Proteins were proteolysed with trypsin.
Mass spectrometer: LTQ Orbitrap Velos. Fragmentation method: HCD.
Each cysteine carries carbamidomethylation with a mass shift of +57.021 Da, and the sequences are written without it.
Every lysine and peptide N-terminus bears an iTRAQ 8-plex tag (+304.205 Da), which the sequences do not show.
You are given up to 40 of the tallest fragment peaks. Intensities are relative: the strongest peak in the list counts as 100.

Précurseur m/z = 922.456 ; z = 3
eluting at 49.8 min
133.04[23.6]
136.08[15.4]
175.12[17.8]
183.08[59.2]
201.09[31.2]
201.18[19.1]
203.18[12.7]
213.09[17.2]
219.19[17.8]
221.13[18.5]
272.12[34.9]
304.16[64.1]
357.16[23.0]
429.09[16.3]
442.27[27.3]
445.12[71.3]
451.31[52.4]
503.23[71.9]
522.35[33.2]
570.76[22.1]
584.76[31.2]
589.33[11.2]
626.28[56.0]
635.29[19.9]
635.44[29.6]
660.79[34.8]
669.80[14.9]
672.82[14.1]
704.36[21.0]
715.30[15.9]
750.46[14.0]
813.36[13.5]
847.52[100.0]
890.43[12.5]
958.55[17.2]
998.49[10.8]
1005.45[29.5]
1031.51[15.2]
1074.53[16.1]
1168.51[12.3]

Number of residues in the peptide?
The peptide is 18 residues long.

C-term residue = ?
K = lysine.

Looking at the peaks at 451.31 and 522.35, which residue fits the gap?
The residue mass of alanine (A) is 71.04, which matches the gap of 71.04.

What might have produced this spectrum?
HFDGEDYTCITFQPDLAK, probability 99%

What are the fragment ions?
C(cam) immonium (133.04) | Y immonium (136.08) | int PD (213.09) | b1 (442.27) | y1 (451.31) | b6 2+ (503.23) | y2 (522.35) | b7 2+ (584.76) | b2 (589.33) | b8-H2O 2+ (626.28) | b8 2+ (635.29) | y3 (635.44) | b3 (704.36) | b9 2+ (715.30) | y4 (750.46) | b11-H2O 2+ (813.36) | y5 (847.52) | b5 (890.43) | y6-NH3 (958.55) | b6 (1005.45) | y15 2+ (1031.51) | b7 (1168.51)

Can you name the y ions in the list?
y1, y2, y3, y4, y5 and y15.